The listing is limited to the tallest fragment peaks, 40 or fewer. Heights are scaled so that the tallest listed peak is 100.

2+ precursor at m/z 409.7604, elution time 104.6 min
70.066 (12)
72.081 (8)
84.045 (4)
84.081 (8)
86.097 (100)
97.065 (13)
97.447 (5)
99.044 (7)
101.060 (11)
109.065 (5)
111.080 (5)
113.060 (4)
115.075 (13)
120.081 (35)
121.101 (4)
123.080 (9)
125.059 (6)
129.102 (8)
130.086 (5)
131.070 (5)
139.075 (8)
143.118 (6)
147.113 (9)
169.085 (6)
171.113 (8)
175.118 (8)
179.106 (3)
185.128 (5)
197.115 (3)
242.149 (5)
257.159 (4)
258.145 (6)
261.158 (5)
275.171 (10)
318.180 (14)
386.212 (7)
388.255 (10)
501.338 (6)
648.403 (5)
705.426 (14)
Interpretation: LGFLLQK
P(correct): 0.99
Competing matches: none in contention
Molecular formula: C40H67N9O9; Monoisotopic mass: 817.5062 Da; Mass error: +0.1 ppm; Matched intensity: 64%; Backbone bonds with an ion: 6 of 6; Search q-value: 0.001; Source protein: Regulator of G-protein signaling 4 (Rgs4, O08899); Taxon: Mus musculus; Measured neutral mass: 817.506 Da
Ions assigned:
- imm. Q-NH3, 84.045
- imm. K-NH3, 84.081
- imm. L/I, 86.097
- imm. F, 120.081
- y(1)-H2O, 129.102
- y(1)-NH3, 130.086
- a(2), 143.118
- y(1), 147.113
- b(2), 171.113
- internal-LQ, 242.149
- y(2)-H2O, 257.159
- y(2)-NH3, 258.145
- internal-FL, 261.158
- y(2), 275.171
- b(3), 318.180
- y(3), 388.255
- y(4), 501.338
- y(5), 648.403
- y(6), 705.426

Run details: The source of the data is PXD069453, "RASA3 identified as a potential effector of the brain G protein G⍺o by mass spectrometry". The sample derives from Mus musculus. Sample details: material: whole brain lysate immunoprecipitate; treatment: anti-Gαo IP, GDP; dose: 100 µM nucleotide; extract: gel plug in-gel tryptic digest. Protein digestion was performed with trypsin. Fragment spectra were generated by HCD and measured on Q Exactive Plus.